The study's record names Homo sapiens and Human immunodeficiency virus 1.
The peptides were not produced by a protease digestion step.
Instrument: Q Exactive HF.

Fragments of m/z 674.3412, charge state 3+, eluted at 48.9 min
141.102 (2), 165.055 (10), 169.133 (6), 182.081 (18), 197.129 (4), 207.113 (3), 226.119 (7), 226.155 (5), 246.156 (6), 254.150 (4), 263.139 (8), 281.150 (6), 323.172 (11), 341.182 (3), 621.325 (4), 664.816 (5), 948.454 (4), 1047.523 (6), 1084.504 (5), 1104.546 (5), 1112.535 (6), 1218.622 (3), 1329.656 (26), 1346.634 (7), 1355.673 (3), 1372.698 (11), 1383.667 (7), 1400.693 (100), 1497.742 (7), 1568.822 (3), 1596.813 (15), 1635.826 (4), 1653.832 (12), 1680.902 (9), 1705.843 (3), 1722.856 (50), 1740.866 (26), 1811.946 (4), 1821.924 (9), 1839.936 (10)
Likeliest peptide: KESGRFQDVGPQAPVGSVY (high)
Modifications: none
Molecular formula: C89H137N25O29
Precursor mass error: +0.2 ppm
Cleavages seen: 10 of 18
From protein: Drebrin-like protein (DBNL, Q9UJU6)
Order not fixed by the main ion series: K1-D8, P11-Q12
Identified fragments: 1400.693: b13 | 1722.856: b17-H2O | 1329.656: b12 | 1740.866: b17 | 182.081: y1 | 1596.813: b15 | 1653.832: b16 | 1372.698: a13 | 1839.936: b18 | 1821.924: b18-H2O | 263.139: y2-H2O | 1383.667: b13-NH3 | 1497.742: b14 | 226.119: internal PQ | 1047.523: b9 | 281.150: y2 | 169.133: internal PV-CO | 1104.546: b10 | 948.454: b8 | 197.129: internal PV | 621.325: y6 | 1811.946: a18 | 1635.826: b16-H2O | 254.150: internal VGP | 1568.822: a15 | 341.182: internal PVGS